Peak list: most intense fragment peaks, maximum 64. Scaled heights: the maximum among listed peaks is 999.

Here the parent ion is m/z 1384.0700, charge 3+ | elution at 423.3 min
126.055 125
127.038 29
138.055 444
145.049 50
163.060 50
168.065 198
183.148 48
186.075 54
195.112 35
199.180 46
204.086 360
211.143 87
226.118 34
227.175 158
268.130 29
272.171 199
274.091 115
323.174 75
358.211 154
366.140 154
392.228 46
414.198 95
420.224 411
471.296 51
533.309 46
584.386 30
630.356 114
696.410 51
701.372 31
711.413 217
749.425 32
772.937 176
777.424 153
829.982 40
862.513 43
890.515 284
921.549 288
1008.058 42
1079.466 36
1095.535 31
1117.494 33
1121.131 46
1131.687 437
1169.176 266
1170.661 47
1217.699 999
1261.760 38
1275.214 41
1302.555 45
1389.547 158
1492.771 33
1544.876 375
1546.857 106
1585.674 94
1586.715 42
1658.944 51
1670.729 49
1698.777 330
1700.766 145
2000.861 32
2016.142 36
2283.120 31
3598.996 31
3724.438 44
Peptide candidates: {"FNGITNTSMSHESPVLPPPQPLFLPSTQPLPLPQTLPR isolated at M+1": "45%", "FN[Deamidated]GITNTSMSHESPVLPPPQPLFLPSTQPLPLPQTLPR": "10%"}
Peak identities (first sequence):
- 183.148: int. LP-CO
- 195.112: int. PP
- 211.143: int. LP
- 226.118: int. PQ
- 272.171: y2
- 358.211: int. PLF
- 414.198: int. PSTQ
- 420.224: int. PPPQ
- 471.296: int. PLFL
- 533.309: int. PPQPL
- 630.356: int. PPPQPL
- 696.410: int. PQPLFL
- 711.413: y6
- 772.937: y14(2+)
- 921.549: y8
- 1131.687: y10
- 1169.176: y21(2+)
- 1217.699: y22(2+)
- 1544.876: y14
- 1698.777: b16-NH3

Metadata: The sample was taken from Homo sapiens. Experimental condition: material: ejaculated spermatozoa. Fragmentation was carried out by HCD.